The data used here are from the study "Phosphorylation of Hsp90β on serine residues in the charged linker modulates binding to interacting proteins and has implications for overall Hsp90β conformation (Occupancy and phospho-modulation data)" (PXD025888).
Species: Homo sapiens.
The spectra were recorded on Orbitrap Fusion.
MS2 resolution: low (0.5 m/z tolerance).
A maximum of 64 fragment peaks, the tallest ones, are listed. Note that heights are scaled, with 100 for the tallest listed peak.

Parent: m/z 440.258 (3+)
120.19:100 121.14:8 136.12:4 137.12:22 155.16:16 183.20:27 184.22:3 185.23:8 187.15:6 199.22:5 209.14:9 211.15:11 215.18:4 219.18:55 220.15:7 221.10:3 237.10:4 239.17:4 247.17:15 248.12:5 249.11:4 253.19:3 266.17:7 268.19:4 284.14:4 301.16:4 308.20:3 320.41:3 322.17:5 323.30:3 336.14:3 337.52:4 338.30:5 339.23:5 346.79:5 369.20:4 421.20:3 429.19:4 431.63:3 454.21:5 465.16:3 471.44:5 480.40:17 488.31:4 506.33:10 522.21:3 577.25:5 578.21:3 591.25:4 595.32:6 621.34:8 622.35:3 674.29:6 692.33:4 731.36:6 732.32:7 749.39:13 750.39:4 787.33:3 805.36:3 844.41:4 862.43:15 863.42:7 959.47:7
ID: FVLPLQDHTIK[+8.0142]
How sure: 0.99
Modifications: a heavy SILAC label on K11
Molecular formula: C56[13C]6H99N13[15N]2O16
Calculated monoisotopic mass: 1317.7536 Da
Intensity explained: 56%
From protein: Coatomer subunit beta (COPB1, P53618)
Organism: Homo sapiens
Annotation: imm. F = 120.19 | a2 = 219.18 | y1-H2O = 137.12 | y8++ = 480.40 | y1 = 155.16 | y7 = 862.43 | b2 = 247.17 | y6 = 749.39 | y4 = 506.33 | y5 = 621.34 | y8 = 959.47 | y7 isotope = 863.42 | y6 isotope = 750.39 | y4-H2O = 488.31 | y3 = 369.20 | y2 = 268.19 | y5 isotope = 622.35